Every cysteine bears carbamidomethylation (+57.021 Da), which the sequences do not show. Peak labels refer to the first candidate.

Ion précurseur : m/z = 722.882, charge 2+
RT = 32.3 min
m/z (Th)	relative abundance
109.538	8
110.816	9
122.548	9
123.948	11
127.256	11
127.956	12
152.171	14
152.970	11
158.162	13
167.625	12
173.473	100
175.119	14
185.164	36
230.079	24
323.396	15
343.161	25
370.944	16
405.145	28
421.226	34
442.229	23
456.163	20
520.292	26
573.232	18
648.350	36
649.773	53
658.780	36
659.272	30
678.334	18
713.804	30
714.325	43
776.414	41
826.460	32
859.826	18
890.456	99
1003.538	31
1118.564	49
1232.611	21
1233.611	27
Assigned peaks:
175.119 y1
421.226 y3
520.292 y4
648.350 y5
776.414 y6
890.456 y7
1003.538 y8
1118.564 y9
1232.611 y10
442.229 b4
826.460 y7-CH4SO
185.164 a2
343.161 internal-LND
1233.611 y10 isotope
Potential peptides:
1. VLNDLNQQVM(ox)VR, probability 99%
Chemical formula: C60H105N19O20S

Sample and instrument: Organism(s): Schizosaccharomyces japonicus. Experimental condition: material: vegetative cells; genotype: parental strain (untagged); treatment: no bait (parental control); extract: streptavidin enrichment of biotinylated proteins. Proteolysis was carried out with trypsin. The spectra come from Orbitrap Fusion, and fragmentation was by HCD.